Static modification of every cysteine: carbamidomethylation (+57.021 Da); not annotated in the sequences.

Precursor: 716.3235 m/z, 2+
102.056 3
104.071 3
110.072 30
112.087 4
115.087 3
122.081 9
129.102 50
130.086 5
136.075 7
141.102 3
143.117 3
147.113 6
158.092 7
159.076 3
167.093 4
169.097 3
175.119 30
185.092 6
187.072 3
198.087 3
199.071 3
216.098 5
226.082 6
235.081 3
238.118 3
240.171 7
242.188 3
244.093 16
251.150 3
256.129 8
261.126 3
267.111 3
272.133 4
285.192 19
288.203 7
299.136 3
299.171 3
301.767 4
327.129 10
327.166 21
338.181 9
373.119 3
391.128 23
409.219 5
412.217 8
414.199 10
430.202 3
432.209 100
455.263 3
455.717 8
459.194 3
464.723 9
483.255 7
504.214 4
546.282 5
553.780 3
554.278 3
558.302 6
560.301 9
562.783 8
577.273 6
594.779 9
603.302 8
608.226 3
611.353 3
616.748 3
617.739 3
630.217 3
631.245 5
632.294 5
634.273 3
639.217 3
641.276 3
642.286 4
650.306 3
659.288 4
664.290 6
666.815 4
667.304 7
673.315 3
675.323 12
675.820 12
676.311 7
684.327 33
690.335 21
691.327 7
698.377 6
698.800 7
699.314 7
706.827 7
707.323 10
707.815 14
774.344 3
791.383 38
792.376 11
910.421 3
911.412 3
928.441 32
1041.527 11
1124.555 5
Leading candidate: NEM(ox)LHTSGHAYR
Match confidence: firm
Not ruled out: none close
Modified residues: oxidation on M3; Theoretical neutral mass: 1430.6361 Da; Share of listed intensity explained: 45%; Bond coverage: 10 of 11; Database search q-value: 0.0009; Precursor neutral mass: 1430.632 Da; Order taken from the database: N1-E2
Identified fragments:
175.119 y1
338.181 y2
409.219 y3
546.282 y4
603.302 y5
690.335 y6
791.383 y7
928.441 y8
464.723 y8++
1041.527 y9
594.779 y10++
244.093 b2
391.128 b3
504.214 b4
641.276 b5
158.092 y1-NH3
673.315 y6-NH3
774.344 y7-NH3
910.421 y8-H2O
911.412 y8-NH3
455.717 y8-H2O++
1124.555 y10-CH4SO
562.783 y10-CH4SO++
650.306 y11-H2O++
226.082 b2-H2O
327.129 b3-CH4SO
373.119 b3-H2O
577.273 b5-CH4SO
216.098 a2
684.327 precursor-CH4SO++
707.323 precursor-H2O++
707.815 precursor-NH3++
102.056 imm E
110.072 imm H
112.087 imm R-NH3
136.075 imm Y

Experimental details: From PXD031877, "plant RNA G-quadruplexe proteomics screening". The analysed material came from Arabidopsis thaliana. Biotin-RNA bound to streptavidin beads, pull-down from 7-day-old seedling lysate, elution by boiling in SDS loading buffer, SDS-PAGE, LC-MS/MS (Q Exactive HF-X), spectral counting. Experimental condition: material: 7-day-old seedling lysate. The proteins were cleaved with trypsin. Instrument | Q Exactive HF-X.